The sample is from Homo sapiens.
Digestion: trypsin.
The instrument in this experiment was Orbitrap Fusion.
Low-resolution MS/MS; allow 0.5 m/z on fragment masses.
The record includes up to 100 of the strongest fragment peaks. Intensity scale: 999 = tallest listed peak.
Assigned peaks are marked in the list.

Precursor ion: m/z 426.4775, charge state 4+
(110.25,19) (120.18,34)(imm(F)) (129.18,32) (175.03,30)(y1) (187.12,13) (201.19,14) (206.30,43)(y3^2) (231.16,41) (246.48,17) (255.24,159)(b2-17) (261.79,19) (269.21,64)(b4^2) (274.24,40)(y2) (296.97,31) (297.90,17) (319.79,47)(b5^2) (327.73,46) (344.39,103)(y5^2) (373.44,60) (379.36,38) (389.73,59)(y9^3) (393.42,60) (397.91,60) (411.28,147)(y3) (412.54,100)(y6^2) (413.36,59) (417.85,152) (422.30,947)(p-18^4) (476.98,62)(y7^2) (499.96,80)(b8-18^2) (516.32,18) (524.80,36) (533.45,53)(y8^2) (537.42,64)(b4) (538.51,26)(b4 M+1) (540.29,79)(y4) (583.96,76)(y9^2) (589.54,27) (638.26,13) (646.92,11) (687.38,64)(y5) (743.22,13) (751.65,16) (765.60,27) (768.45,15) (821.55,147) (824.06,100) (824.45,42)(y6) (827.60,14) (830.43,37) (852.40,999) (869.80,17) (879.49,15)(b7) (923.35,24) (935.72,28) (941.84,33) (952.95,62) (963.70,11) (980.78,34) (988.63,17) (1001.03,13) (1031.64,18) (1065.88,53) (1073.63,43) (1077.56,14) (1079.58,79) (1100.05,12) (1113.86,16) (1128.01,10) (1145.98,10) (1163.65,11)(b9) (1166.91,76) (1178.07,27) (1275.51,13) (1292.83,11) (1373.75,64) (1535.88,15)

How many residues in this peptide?
13 residues long.

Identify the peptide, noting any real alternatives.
{"DRQHTLKHFEHVR": "firm"}

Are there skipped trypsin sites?
2 missed: after R2 and K7.

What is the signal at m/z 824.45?
The identity of the m/z 824.45 peak is y6: the last 6 residues (HFEHVR), charge 1+.

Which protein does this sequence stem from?
Amyloid-beta precursor protein (APP, P05067), residues 504 to 516.